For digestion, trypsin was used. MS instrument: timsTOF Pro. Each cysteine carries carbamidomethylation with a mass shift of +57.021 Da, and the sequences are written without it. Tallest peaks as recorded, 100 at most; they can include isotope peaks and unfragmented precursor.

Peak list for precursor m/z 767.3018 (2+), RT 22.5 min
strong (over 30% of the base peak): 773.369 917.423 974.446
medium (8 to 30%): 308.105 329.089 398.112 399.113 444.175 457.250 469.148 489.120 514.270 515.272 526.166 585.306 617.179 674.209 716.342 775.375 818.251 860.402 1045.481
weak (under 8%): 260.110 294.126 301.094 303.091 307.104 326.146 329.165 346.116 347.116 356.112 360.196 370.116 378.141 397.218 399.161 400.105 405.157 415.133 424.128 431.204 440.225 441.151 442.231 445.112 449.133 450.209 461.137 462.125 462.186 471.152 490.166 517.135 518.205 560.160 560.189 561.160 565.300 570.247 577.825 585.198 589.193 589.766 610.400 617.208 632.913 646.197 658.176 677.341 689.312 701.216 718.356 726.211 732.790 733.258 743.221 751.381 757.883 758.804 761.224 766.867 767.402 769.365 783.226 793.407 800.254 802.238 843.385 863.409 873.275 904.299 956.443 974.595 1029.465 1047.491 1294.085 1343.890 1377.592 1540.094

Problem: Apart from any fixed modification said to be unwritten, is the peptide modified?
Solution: Affirmative: cyclisation to pyroglutamate on the N-terminus.

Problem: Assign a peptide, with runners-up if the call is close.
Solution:
- (pyro)-QGCCAGGSGMAGPGQR, probability 99%

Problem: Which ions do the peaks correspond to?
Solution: 301.094 a3, 329.089 b3, 346.116 internal-CAGG, 360.196 y3, 440.225 y4-NH3, 450.209 y10-H2O²⁺, 457.250 y4, 489.120 b4, 514.270 y5, 560.160 b5, 585.306 y6, 617.179 b6, 674.209 b7, 716.342 y7, 743.221 b8-H2O, 761.224 b8, 773.369 y8, 818.251 b9, 843.385 y9-NH3, 860.402 y9, 917.423 y10, 956.443 y11-H2O, 974.446 y11, 1045.481 y12

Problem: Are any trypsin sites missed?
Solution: Zero missed sites.

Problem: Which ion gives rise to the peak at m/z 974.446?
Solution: The ion y11 gives the peak at m/z 974.446; it corresponds to the last 11 residues (GGSGMAGPGQR), charge 1+.

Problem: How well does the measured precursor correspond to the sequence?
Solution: The m/z should be 767.3032 in theory, so the error is -1.8 ppm.

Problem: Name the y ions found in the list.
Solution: y3, y4, y5, y6, y7, y8, y9, y10, y11 and y12.